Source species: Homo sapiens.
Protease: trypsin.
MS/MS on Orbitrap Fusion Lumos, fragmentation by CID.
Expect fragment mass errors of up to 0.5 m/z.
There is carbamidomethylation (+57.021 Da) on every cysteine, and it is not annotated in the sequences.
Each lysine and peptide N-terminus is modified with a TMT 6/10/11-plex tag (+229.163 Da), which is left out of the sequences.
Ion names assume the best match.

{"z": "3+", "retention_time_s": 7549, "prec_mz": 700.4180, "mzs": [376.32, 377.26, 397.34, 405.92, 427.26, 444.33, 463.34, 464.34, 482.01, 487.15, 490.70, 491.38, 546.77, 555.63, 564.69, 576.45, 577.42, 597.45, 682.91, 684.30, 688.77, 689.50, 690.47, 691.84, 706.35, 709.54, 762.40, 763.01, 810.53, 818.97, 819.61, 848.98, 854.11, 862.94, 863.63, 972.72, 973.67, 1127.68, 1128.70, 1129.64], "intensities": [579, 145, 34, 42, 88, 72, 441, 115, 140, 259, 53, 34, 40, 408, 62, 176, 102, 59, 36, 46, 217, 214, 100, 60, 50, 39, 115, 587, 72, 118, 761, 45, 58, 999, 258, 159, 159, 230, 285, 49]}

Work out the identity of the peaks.
ion	m/z
y1	376.32
y2	463.34
y3	576.45
y4	689.50
y7	972.72
y7^2+	487.15
b2	444.33
b5	709.54
b6	810.53
b9	1127.68
b13^2+	762.40
b14^2+	818.97
b15^2+	862.94
b9-H2O^2+	555.63
y1 M+1	377.26
y2 M+1	464.34
y4 M+1	690.47

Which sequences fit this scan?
{"TLPPATSTEPSVILSK": "99%"}

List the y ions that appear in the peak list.
y1, y2, y3, y4 and y7.

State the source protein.
Protein LYRIC (MTDH, Q86UE4), residues 511 to 526.

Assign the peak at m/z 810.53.
That's b6 at m/z 810.53, in other words the first 6 residues (TLPPAT), charge 1+.

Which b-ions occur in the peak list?
b2, b5, b6, b9, b13, b14 and b15.